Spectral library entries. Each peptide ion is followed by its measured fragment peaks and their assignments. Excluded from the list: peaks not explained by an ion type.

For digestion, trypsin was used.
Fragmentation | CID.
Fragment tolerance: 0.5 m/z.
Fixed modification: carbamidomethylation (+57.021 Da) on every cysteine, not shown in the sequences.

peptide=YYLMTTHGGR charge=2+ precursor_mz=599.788
289.01 [236] y3
299.03 [662] a2
327.05 [517] b2
380.06 [85] y7^2
426.03 [223] y4
426.85 [61] y4 13C
436.72 [999] y8^2
440.03 [285] b3
510.09 [42] y5-17
518.28 [210] y9^2
527.12 [309] y5
527.99 [66] y5 13C
590.39 [995] parent-18^2
628.04 [668] y6
629.03 [213] y6 13C
759.05 [540] y7
760.07 [197] y7 13C
872.13 [527] y8
873.13 [275] y8 13C
Confidence in the match: very strong, 99%

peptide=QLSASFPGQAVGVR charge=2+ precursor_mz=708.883
313.05 [28] y3-18
331.02 [95] y3
383.04 [123] b4-17
430.15 [36] y4
469.01 [38] b5-18
470.09 [86] b5-17
470.93 [35] b5-17 13C
487.00 [37] b5
501.10 [59] y5
634.16 [123] b6
635.15 [47] b6 13C
699.64 [999] parent-18^2
783.24 [868] y8
784.20 [449] y8 13C
1088.33 [50] y11
Confidence in the match: very strong, 99%